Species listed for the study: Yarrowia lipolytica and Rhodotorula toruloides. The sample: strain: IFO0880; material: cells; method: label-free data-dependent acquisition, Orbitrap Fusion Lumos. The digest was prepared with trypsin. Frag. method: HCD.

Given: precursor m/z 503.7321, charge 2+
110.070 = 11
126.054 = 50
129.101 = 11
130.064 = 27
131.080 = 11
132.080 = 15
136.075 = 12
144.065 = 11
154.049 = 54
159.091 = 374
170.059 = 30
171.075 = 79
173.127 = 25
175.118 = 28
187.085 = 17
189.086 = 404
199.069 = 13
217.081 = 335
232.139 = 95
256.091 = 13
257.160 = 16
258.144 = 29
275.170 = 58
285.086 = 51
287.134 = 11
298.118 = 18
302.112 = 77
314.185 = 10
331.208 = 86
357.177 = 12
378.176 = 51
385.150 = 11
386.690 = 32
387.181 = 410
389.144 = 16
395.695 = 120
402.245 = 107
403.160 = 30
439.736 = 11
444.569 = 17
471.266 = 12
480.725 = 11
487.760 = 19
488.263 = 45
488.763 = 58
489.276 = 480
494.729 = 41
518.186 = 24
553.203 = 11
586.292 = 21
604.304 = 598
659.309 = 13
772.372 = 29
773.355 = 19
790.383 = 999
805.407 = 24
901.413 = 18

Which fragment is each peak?
175.118 y1, 232.139 y2, 331.208 y3, 402.245 y4, 489.276 y5, 604.304 y6, 790.383 y7, 395.695 y7^2, 217.081 b2, 403.160 b3, 518.186 b4, 314.185 y3-NH3, 471.266 y5-H2O, 586.292 y6-H2O, 772.372 y7-H2O, 773.355 y7-NH3, 386.690 y7-H2O^2, 387.181 y7-NH3^2, 901.413 y8-H2O, 199.069 b2-H2O, 385.150 b3-H2O, 189.086 a2, 494.729 p-H2O^2, 258.144 int(SAV), 302.112 int(WD), 389.144 int(WDS), 159.091 immonium W

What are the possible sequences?
SEWDSAVGR
Estimated confidence: 99%

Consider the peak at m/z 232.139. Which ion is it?
Peak m/z 232.139 -> y2: the last 2 residues (GR), charge 1+.

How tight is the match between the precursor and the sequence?
Error -1.9 ppm vs. calculated m/z 503.7331.